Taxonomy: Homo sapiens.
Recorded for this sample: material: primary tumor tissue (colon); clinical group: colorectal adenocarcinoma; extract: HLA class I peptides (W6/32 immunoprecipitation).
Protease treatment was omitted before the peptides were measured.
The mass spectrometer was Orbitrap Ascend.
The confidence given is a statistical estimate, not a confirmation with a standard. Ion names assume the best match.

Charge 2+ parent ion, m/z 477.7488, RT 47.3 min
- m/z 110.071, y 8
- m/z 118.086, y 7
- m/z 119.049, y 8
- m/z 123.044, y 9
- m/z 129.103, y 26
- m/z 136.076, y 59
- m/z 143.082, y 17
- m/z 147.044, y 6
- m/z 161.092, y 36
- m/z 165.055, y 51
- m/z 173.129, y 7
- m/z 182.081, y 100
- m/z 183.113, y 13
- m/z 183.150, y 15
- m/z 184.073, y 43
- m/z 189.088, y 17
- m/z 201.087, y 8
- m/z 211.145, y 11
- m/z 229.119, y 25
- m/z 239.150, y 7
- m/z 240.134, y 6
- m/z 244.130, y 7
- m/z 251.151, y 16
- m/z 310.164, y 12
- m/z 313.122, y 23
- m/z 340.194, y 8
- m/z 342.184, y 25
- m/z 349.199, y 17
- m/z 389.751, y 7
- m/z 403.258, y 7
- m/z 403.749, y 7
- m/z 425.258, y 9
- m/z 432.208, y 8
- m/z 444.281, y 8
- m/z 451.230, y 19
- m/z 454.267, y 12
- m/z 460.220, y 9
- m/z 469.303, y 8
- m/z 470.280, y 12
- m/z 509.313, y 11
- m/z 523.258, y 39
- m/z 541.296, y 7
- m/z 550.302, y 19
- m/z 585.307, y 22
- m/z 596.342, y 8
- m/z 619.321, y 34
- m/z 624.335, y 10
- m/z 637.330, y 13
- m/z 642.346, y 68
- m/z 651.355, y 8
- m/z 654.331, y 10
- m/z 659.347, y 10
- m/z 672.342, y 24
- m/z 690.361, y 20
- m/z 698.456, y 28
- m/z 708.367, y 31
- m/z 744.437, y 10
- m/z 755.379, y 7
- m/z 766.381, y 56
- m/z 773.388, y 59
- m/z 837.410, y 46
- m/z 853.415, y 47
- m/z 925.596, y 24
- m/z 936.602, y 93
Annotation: 110.071 -> imm(H), 118.086 -> y1, 229.119 -> y2-H2O, 251.151 -> b2, 310.164 -> b6-H2O²⁺, 451.230 -> b4, 550.302 -> b5, 619.321 -> b6-H2O, 637.330 -> b6, 690.361 -> b7-H2O, 708.367 -> b7, 837.410 -> b8
Matches:
  HLAEVSAEV, probability 99%
Modifications: none
Elemental formula: C41H67N11O15
Explained intensity: 18%
Bonds covered: 6 of 8
Source protein: Outer kinetochore KNL1 complex subunit ZWINT (ZWINT, O95229)
Position in protein: 166-174
Observed mass: 953.483 Da